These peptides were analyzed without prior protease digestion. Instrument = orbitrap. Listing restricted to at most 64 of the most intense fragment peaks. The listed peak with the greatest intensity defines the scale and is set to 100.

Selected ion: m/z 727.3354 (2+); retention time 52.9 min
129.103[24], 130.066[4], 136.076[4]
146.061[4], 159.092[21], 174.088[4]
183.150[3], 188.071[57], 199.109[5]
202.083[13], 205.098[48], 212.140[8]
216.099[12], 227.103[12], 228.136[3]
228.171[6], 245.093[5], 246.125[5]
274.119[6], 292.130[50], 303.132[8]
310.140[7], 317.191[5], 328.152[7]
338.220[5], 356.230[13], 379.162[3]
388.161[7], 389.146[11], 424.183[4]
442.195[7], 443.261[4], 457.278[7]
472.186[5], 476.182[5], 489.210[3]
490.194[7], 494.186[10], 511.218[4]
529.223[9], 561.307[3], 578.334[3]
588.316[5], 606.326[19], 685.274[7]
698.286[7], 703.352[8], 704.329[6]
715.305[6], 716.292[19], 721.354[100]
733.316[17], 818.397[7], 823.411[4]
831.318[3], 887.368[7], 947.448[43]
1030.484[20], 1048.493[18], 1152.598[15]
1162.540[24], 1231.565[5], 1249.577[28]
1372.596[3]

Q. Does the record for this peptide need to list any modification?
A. Modifications to report: none.

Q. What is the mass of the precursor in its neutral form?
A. It is 1452.656 Da, since (m/z − 1.00728) × 2 gives that value.

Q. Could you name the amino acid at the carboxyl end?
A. W = tryptophan.

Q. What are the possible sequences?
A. KVQSYDPETNSW [0.99]

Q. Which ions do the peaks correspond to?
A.
- 721.354: b6
- 292.130: y2
- 205.098: y1
- 947.448: b8
- 1249.577: b11
- 1162.540: b10
- 159.092: immonium W
- 1030.484: b9-H2O
- 716.292: y6-NH3
- 606.326: b5
- 1048.493: b9
- 733.316: y6
- 202.083: NS internal
- 356.230: b3
- 227.103: PE internal
- 216.099: QS internal
- 389.146: y3-NH3
- 494.186: QSYD internal
- 529.223: PETNS internal
- 303.132: TNS internal
- 490.194: y4-NH3
- 328.152: PET internal
- 388.161: y3-H2O
- 442.195: PETN internal
- 310.140: PET-H2O internal
- 274.119: y2-H2O
- 715.305: y6-H2O
- 228.171: b2
- 704.329: b6-NH3
- 338.220: b3-H2O
- 588.316: b5-H2O
- 199.109: PE-CO internal
- 1231.565: b11-H2O
- 174.088: NS-CO internal
- 136.076: immonium Y
- 443.261: b4
- 489.210: y4-H2O
- 831.318: y7-NH3
- 379.162: QSY internal
- 578.334: a5
- 228.136: VQ internal

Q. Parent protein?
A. Kelch-like protein 24 (KLHL24, Q6TFL4), residues 471 to 482.

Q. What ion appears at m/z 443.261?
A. You are looking at b4 at m/z 443.261, which corresponds to the first 4 residues (KVQS), charge 1+.